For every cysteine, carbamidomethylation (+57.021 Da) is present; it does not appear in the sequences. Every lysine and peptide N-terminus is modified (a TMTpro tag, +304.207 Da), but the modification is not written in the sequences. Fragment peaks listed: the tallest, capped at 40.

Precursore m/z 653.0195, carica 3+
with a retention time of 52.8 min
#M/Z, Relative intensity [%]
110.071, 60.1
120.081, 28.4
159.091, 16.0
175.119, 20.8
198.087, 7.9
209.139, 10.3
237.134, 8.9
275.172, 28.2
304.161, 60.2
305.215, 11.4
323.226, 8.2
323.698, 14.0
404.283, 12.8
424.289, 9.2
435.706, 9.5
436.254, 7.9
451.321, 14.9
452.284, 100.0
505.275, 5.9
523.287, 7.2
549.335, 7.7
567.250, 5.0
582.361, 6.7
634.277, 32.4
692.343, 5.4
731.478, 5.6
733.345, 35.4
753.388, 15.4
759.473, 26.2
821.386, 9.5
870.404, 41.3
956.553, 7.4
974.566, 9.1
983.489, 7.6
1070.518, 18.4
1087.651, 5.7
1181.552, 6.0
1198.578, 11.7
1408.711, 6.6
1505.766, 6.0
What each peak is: 175.119 (y1 +R); 304.161 (y2 +E); 634.277 (y5 +SQD); 733.345 (y6 +V); 870.404 (y7 +H); 435.706 (y7²⁺); 983.489 (y8 +I); 1070.518 (y9 +S); 1198.578 (y10 +Q); 1408.711 (y12 +PI); 1505.766 (y13 +P); 753.388 (y13²⁺); 452.284 (b1 +F); 549.335 (b2 +P); 759.473 (b4 +PI); 974.566 (b6 +QS); 1087.651 (b7 +I); 1181.552 (y10-NH3); 956.553 (b6-H2O); 424.289 (a1); 731.478 (a4); 209.139 (internal-HV-CO); 237.134 (internal-HV); 436.254 (internal-PPIQ); 523.287 (internal-PPIQS); 110.071 (immonium H); 120.081 (immonium F); 305.215 (whole tag)
Peptide call: FPPIQSIHVSQDER
Probability correct: 99%
Other candidates: none close
Precursor mass error: -1.2 ppm; Cleavages seen: 10 of 13; Source protein: H(+)/Cl(-) exchange transporter 7 (CLCN7, P51798); Protein positions: 718-731; Organism: Homo sapiens; Neutral mass: 1956.037 Da; Order not shown by the fragments: P3-I4, S10-D12

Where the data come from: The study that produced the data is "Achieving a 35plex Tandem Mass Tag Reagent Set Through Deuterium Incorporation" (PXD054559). Sample: Homo sapiens. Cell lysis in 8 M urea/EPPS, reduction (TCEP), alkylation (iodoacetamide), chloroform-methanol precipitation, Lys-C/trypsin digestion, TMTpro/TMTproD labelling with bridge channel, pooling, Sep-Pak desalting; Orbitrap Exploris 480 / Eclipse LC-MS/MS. Experimental condition: material: cells. Proteins were subjected to digestion with trypsin. Method used for fragmentation: HCD.